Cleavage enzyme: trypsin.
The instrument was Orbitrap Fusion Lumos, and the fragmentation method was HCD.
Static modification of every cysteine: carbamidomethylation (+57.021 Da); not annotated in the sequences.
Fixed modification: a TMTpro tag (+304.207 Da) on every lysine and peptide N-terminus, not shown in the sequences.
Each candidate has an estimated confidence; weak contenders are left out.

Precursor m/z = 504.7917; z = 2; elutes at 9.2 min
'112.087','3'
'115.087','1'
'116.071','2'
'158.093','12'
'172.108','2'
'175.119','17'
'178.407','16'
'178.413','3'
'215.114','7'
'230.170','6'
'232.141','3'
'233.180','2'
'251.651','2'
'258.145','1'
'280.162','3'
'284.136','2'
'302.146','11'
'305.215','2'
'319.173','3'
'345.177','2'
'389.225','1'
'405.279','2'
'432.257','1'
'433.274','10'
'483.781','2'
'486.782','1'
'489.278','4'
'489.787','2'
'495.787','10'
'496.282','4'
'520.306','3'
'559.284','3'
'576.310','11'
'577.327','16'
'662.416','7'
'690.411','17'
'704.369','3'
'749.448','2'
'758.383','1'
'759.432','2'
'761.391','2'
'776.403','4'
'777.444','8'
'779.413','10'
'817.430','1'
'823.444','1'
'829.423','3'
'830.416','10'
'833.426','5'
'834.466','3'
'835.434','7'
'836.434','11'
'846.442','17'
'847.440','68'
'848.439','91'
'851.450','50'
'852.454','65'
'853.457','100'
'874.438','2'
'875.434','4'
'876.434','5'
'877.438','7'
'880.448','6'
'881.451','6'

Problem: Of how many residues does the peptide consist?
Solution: Residues: 7.

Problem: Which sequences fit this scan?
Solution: QSGLSGR 90%

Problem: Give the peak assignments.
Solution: 175.119 (y1); 232.141 (y2); 319.173 (y3); 432.257 (y4); 489.278 (y5); 576.310 (y6); 433.274 (b1); 520.306 (b2); 577.327 (b3); 690.411 (b4); 777.444 (b5); 834.466 (b6); 158.093 (y1-NH3); 215.114 (y2-NH3); 302.146 (y3-NH3); 559.284 (y6-NH3); 759.432 (b5-H2O); 817.430 (b6-NH3); 405.279 (a1); 662.416 (a4); 749.448 (a5); 495.787 (precursor-H2O++); 496.282 (precursor-NH3++); 258.145 (int(SGL)); 345.177 (int(SGLS)); 112.087 (Imm-R-NH3); 305.215 (tag ion)